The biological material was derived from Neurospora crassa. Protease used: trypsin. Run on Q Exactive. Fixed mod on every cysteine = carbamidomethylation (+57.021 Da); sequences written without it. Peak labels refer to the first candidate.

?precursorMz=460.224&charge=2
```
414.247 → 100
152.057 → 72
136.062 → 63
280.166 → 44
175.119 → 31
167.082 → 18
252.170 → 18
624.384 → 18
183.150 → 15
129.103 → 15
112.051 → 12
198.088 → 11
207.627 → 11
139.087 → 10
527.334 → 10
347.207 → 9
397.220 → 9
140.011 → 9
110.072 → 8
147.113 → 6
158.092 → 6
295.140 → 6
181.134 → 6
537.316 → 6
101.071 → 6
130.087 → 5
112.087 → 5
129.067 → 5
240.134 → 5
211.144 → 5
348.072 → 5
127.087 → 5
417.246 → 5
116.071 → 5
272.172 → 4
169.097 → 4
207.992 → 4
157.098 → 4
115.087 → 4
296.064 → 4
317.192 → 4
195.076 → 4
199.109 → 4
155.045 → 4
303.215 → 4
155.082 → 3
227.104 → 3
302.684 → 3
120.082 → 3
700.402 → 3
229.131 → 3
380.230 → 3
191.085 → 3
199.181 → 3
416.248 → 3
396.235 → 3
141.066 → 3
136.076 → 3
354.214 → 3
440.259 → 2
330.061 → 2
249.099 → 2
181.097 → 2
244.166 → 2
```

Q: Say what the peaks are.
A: 175.119 is y1 +R | 317.192 is y3 +AA | 414.247 is y4 +P | 207.627 is y4++ | 527.334 is y5 +I | 624.384 is y6 +P | 129.067 is b2 +GA | 296.064 is b3 +S(ph) | 158.092 is y1-NH3 | 229.131 is y2-NH3 | 396.235 is y4-H2O | 397.220 is y4-NH3 | 347.207 is y7-H3PO4++ | 198.088 is b3-H3PO4 | 295.140 is b4-H3PO4 | 101.071 is a2 | 240.134 is PAA internal | 112.087 is Imm-R-NH3

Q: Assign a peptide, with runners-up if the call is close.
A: GAS(ph)PIPAAR, very high

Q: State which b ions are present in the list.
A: b2 and b3.

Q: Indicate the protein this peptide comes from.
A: LysM domain-containing protein (NCU16785, V5IM33), residues 54 to 62.